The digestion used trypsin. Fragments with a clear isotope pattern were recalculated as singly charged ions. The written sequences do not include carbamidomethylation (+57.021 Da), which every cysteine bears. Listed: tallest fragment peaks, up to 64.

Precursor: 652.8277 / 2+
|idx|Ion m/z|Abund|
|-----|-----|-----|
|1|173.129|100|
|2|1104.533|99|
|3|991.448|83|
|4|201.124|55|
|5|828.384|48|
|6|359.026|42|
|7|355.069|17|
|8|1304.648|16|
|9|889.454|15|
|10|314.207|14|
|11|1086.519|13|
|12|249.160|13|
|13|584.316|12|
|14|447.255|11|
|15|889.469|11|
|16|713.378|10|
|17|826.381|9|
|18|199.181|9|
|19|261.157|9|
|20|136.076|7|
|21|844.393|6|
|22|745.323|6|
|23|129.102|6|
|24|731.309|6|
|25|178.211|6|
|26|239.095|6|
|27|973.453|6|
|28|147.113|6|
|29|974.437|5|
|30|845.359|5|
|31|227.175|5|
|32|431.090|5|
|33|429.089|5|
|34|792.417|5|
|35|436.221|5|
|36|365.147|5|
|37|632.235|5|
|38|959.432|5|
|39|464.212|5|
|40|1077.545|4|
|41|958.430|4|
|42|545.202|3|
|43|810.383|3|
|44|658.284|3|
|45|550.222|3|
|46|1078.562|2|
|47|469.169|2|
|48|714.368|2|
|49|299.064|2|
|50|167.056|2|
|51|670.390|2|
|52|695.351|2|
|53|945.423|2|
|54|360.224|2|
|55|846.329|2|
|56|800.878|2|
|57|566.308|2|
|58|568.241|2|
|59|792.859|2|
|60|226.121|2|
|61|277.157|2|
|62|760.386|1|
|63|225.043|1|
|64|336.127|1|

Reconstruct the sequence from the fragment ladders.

A neutral mass of 1303.641 Da follows from the precursor at m/z 652.8277 with charge 2+.

y ions read from the C-terminal end; the starting point is water plus a proton (19.018):
y1 147.113: +128.095 = K
y2 261.157: +114.044 = N
y3 360.224: +99.067 = V
y4 447.255: +87.031 = S
y5 584.316: +137.061 = H
y7 828.384: +244.068 = a gap that may be D + E (this step gives no order)
y8 991.448: +163.064 = Y
y9 1104.533: +113.085 = L/I
Remainder from the last y ion to MH+: 200.12 = a gap that may be L/I + S, or T + V (this step gives no order)

For the b series, read from the N-terminus and start from a proton (1.007):
b2 201.124: +200.117 = a gap that may be L/I + S, or T + V (this step gives no order)
b3 314.207: +113.083 = L/I
b(n) 945.423: +631.216 = a gap of unknown composition
Step from the final b ion to the whole peptide (MH+ - H2O): 341.21 = a gap of unknown composition

The steps fix (200.117 Da)LY(244.068 Da)HSVNK, where a mass stands for residues that they leave open. Mass does not tell L from I, so L stands for either.

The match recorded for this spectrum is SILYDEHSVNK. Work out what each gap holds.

200.117 Da is SI, whose residues add up to 200.116.
244.068 Da is DE, whose residues add up to 244.070.
Calculated mass 1303.641 Da; observed 1303.641 Da.

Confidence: confident, 99%
Fragment assignments: 173.129 (a2+); 1104.533 (y9+); 991.448 (y8+); 201.124 (b2+); 828.384 (y7+); 1304.648 (precursor+); 314.207 (b3+); 1086.519 (y9-H2O+); 249.160 (int LY-CO); 584.316 (y5+); 447.255 (y4+); 199.181 (int IL-CO); 261.157 (y2+); 136.076 (immonium Y); 129.102 (y1-H2O+); 147.113 (y1+); 227.175 (int IL); 464.212 (b8-H2O++); 545.202 (int YDEH); 469.169 (int DEHS); 695.351 (y6-H2O+); 945.423 (b8+); 360.224 (y3+); 566.308 (y5-H2O+); 277.157 (int LY)